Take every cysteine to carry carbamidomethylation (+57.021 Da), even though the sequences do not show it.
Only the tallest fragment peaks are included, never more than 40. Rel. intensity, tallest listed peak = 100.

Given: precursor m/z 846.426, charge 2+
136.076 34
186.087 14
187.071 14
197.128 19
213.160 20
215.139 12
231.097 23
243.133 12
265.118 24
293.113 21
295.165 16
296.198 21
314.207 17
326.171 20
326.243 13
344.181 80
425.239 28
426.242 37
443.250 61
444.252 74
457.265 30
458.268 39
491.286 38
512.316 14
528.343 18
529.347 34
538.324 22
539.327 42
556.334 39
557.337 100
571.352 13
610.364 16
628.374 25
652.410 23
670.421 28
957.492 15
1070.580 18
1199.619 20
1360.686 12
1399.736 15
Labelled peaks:
957.492 → y_8
1070.580 → y_9
1199.619 → y_10
1399.736 → y_12
293.113 → b_2
1360.686 → b_11
186.087 → y_2-H2O
187.071 → y_2-NH3
265.118 → a_2
136.076 → imm. Y
Putative peptide: YESLELCRPVLQQG (highly likely, 90%)
Formula: C73H118N20O24S
Backbone bonds with an ion: 5 of 13
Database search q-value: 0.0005
Termini: one end was not made by the enzyme
Order taken from the database: Y1-E2, S3-L4, C7-L11, Q12-G14

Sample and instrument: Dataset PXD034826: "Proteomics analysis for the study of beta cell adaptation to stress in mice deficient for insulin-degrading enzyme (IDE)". The sample originates from Mus musculus. Protease used: trypsin. What were the spectra measured on? timsTOF. Fragments with a clear isotope pattern were recalculated as singly charged ions.